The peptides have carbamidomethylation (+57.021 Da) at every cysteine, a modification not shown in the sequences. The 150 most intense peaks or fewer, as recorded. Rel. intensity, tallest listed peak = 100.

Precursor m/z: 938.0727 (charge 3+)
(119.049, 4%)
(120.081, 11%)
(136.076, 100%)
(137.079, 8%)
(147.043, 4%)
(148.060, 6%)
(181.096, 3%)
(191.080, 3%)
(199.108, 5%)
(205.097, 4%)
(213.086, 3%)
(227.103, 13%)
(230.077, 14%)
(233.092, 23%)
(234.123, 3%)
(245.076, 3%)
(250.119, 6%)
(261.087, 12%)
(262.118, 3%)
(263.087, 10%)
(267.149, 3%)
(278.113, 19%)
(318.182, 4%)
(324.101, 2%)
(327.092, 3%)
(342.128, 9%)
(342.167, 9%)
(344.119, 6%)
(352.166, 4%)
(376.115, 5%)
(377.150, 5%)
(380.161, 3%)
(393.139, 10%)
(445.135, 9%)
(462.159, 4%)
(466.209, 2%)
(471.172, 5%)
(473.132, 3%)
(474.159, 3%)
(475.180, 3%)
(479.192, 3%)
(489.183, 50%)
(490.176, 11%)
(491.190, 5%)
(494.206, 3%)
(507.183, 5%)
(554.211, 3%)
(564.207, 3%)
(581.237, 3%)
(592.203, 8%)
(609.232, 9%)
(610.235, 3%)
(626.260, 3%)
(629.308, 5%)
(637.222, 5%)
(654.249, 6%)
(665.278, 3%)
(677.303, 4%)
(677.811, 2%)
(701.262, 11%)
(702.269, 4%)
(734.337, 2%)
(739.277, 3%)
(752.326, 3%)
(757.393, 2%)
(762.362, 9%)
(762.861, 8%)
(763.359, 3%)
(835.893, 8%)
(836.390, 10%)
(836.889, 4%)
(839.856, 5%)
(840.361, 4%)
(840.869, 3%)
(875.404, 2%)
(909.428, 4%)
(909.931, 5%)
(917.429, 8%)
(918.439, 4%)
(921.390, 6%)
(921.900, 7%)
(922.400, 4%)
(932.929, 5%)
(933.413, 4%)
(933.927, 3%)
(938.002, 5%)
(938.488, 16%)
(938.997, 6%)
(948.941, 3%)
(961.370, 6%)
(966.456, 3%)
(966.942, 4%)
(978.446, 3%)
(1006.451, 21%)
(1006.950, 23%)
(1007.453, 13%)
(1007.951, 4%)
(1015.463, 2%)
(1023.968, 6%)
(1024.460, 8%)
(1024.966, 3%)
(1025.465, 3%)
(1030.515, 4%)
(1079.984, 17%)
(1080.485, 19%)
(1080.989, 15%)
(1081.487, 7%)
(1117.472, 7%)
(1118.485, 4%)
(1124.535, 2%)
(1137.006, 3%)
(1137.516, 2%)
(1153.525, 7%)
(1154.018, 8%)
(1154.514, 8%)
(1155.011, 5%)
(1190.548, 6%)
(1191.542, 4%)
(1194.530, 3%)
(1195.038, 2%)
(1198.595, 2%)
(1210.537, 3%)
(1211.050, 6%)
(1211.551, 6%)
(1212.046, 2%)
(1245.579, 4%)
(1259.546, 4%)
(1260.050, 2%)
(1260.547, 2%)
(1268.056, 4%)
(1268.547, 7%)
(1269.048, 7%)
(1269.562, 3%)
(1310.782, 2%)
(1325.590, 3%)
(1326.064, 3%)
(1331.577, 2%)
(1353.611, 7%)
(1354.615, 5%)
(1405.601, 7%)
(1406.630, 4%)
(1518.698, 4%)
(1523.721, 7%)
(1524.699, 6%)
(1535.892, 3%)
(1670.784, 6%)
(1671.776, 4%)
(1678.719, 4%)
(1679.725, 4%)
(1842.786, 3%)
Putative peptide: YNDNFFGLYCICKRPYPDPEDE
Match confidence: near certain, 99%
Modified residues: only the fixed ones
Elemental formula: C126H174N30O40S2
Calculated mass: 2811.1945 Da
Intensity explained: 63%
Observed mass: 2811.196 Da
Explained peaks:
immonium F	120.081
immonium Y	136.076
immonium Y M+1	137.079
y1	148.060
internal-PE-CO	199.108
internal-FG	205.097
internal-PD	213.086
internal-PE	227.103
internal-ND	230.077
internal-NF-CO	234.123
y2-H2O	245.076
a2	250.119
b2-NH3	261.087
internal-NF	262.118
y2	263.087
b2	278.113
internal-FGL	318.182
internal-YC	324.101
internal-DPE	342.128
internal-NDN	344.119
internal-FFG	352.166
b3-NH3	376.115
b3	393.139
internal-NFFG	466.209
y4-H2O	471.172
a4	479.192
y4	489.183
internal-NDNF	491.190
internal-GLYC	494.206
b4	507.183
internal-PDPED	554.211
a5	626.260
b5-NH3	637.222
b5	654.249
y6	701.262
y6 M+1	702.269
y13^2+	839.856
y13^2+ M+1	840.361
y13^2+ M+2	840.869
b14-H2O^2+	917.429
y14^2+	921.390
y8	961.370
y16^2+	1006.451
y16^2+ M+1	1006.950
y16^2+ M+2	1007.453
y16^2+ M+3	1007.951
y17^2+	1079.984
y17^2+ M+1	1080.485
y17^2+ M+2	1080.989
y17^2+ M+3	1081.487
y9	1117.472
y9 M+1	1118.485
y18^2+	1153.525
y18^2+ M+1	1154.018
y18^2+ M+2	1154.514
y18^2+ M+3	1155.011
y19^2+	1210.537
b19^2+	1211.050
b19^2+ M+1	1211.551
b19^2+ M+2	1212.046
y10	1245.579
y20-NH3^2+	1259.546
y20-NH3^2+ M+1	1260.050
y20-NH3^2+ M+2	1260.547
y20^2+	1268.056
y20^2+ M+1	1268.547
y20^2+ M+2	1269.048
y11	1405.601
y12	1518.698
y13	1678.719
y13 M+1	1679.725

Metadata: Recorded for this sample: run type: standard. Fragmentation used: HCD. The sample consists of synthetic peptides.